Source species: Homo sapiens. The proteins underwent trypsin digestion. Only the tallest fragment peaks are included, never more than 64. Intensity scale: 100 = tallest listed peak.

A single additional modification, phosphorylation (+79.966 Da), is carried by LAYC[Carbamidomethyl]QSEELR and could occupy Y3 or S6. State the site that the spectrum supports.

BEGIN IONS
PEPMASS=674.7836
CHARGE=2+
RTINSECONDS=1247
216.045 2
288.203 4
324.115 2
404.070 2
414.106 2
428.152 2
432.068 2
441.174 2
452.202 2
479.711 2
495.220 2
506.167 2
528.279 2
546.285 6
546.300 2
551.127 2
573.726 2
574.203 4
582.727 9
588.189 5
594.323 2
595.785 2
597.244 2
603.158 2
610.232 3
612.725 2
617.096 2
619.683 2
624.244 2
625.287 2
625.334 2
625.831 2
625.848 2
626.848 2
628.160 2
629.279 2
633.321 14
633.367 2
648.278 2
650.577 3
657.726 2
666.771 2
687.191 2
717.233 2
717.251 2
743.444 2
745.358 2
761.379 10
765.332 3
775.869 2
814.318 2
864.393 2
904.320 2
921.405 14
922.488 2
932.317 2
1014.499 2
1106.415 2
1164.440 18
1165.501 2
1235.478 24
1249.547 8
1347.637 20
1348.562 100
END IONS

The peptide is LAY[Phospho]C[Carbamidomethyl]QSEELR, with the modification on Y3. The evidence from y5 at 633.321, y6 at 761.379 and y7 at 921.405 fits Y3 and not S6.

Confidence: 0.99
Fragment annotation:
288.20: y2
546.29: y4
633.32: y5
761.38: y6
921.41: y7
1164.44: y8
582.73: y8^2
1235.48: y9
428.15: b3
588.19: b4
932.32: b7
528.28: y4-H2O
452.20: y7-H2O^2
573.73: y8-H2O^2
574.20: y8-NH3^2
1348.56: p